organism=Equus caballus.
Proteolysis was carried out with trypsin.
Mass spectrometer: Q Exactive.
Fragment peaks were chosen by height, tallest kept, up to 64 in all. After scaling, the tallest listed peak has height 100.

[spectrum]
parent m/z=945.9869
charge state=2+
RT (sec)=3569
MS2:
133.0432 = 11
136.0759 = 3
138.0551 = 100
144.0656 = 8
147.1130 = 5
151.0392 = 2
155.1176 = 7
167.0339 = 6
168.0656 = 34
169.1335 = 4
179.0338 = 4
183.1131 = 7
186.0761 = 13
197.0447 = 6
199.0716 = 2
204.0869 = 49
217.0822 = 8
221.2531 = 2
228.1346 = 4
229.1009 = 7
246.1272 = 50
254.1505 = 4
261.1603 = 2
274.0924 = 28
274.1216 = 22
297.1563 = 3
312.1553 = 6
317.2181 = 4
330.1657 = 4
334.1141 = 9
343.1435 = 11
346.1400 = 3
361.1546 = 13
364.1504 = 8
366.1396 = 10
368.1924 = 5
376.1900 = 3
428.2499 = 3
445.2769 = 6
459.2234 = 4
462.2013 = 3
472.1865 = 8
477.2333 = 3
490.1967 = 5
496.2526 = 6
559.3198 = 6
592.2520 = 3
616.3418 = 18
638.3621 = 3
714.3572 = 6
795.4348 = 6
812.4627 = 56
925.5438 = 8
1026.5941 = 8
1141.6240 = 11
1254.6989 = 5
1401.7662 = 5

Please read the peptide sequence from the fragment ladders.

The 2+ precursor at m/z 945.9869 corresponds to a neutral mass of 1889.959 Da.

y series | from C-terminus | start H2O + H+ (19.018):
y1 147.1130: +128.0952 = K
y3 317.2181: +170.1051 = maybe A + V, or G + L/I; order not shown
y4 445.2769: +128.0588 = Q
y5 559.3198: +114.0429 = N
y6 616.3418: +57.0220 = G
y8 812.4627: +196.1209 = maybe P + V; order not shown
y9 925.5438: +113.0811 = L/I
y10 1026.5941: +101.0503 = T
y11 1141.6240: +115.0299 = D
y12 1254.6989: +113.0749 = L/I
y13 1401.7662: +147.0673 = F
Beyond the last y ion, up to the whole peptide (MH+): 489.20 = a gap that this step does not resolve

b ions, from the N-terminus, starting at a proton (1.007):
b2 274.1216: +273.1143 = maybe C(+57.02) + L/I, or S + W; order not shown
b3 361.1546: +87.0330 = S
b4 490.1967: +129.0421 = E

These steps get as far as [gap 273.1143]SEFLDTL[gap 196.1209]GNQ[gap 170.1051]K, leaving the gaps open. Leu and Ile weigh the same, so both are written L.

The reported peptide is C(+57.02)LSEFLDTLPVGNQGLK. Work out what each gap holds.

273.1143 Da is C(+57.02)L, whose residues add up to 273.115.
196.1209 Da is PV, whose residues add up to 196.121.
170.1051 Da is GL, whose residues add up to 170.106.
The whole peptide comes to 1889.956 Da, against 1889.959 measured.

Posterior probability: 0.99
Peak annotations:
* 147.1130 = y1+
* 317.2181 = y3+
* 445.2769 = y4+
* 559.3198 = y5+
* 616.3418 = y6+
* 812.4627 = y8+
* 925.5438 = y9+
* 1026.5941 = y10+
* 1141.6240 = y11+
* 1254.6989 = y12+
* 1401.7662 = y13+
* 274.1216 = b2+
* 361.1546 = b3+
* 490.1967 = b4+
* 428.2499 = y4-NH3+
* 795.4348 = y8-NH3+
* 343.1435 = b3-H2O+
* 472.1865 = b4-H2O+
* 133.0432 = a1+
* 246.1272 = a2+
* 462.2013 = a4+
* 199.0716 = SE-H2O internal
* 217.0822 = SE internal
* 254.1505 = PVG internal
* 261.1603 = FL internal
* 312.1553 = LSE-H2O internal
* 330.1657 = LSE internal
* 346.1400 = SEF-H2O internal
* 364.1504 = SEF internal
* 368.1924 = PVGN internal
* 477.2333 = LSEF internal
* 496.2526 = PVGNQ internal